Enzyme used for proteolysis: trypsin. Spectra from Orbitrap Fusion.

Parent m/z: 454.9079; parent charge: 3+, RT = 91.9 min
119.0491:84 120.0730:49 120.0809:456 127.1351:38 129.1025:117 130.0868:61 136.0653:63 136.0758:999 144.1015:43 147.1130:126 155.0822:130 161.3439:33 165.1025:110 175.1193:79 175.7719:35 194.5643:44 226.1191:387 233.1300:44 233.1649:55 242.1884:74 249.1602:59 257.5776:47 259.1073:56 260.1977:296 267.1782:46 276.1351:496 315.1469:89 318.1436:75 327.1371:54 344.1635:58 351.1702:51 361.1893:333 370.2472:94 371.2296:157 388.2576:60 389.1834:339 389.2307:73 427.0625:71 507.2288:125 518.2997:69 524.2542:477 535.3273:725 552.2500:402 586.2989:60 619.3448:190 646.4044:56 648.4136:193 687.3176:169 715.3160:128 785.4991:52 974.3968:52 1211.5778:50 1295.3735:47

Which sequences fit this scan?
YPGAYYIFQIK [secure]

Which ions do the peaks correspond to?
[(120.0809, "Imm-F"), (129.1025, "y1-H2O"), (130.0868, "y1-NH3"), (136.0758, "Imm-Y"), (147.1130, "y1"), (155.0822, "int PG"), (226.1191, "int PGA"), (233.1300, "a2"), (242.1884, "y2-H2O"), (260.1977, "y2"), (276.1351, "int FQ"), (318.1436, "b3"), (327.1371, "int YY"), (361.1893, "a4"), (370.2472, "y3-H2O"), (371.2296, "y3-NH3"), (388.2576, "y3"), (389.1834, "b4"), (518.2997, "y4-NH3"), (524.2542, "a5"), (535.3273, "y4"), (552.2500, "b5"), (648.4136, "y5"), (687.3176, "a6"), (715.3160, "b6")]

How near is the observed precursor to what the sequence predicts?
theoretical_mz=454.9079; error=-0.1 ppm.

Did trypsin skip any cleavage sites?
No.

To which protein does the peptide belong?
Fibulin-5 (A0A480VMY9), residues 469 to 479 (shared; other genes: 2).